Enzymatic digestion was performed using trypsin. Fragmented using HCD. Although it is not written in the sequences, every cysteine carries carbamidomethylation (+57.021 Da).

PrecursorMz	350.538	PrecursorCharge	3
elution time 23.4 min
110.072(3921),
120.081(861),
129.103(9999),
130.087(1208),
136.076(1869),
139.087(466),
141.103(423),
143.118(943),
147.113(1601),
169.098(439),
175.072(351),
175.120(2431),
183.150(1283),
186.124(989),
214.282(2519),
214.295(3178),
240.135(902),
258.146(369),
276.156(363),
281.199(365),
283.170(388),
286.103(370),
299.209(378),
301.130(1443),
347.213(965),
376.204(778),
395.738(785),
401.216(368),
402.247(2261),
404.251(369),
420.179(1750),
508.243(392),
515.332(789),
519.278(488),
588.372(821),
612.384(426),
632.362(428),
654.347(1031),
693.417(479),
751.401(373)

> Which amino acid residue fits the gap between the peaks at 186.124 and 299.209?
They sit 113.085 apart, and that matches leucine or isoleucine (L/I) (residue mass 113.084).

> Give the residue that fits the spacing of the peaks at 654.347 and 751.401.
The separation is 97.054, consistent with proline (P) at residue mass 97.053.

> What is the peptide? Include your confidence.
1) GKLPSYKEK, probability 0.99

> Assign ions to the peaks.
147.113: y1
276.156: y2
404.251: y3
654.347: y5
751.401: y6
376.204: y6^2
186.124: b2
299.209: b3
129.103: y1-H2O
130.087: y1-NH3
258.146: y2-H2O
169.098: b2-NH3
281.199: b3-H2O
141.103: b3-H2O^2
508.243: internal SYKE
136.076: imm Y

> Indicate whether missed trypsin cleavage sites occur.
Number missed: 2, directly after K2 and K7.

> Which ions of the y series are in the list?
y1, y2, y3, y5 and y6.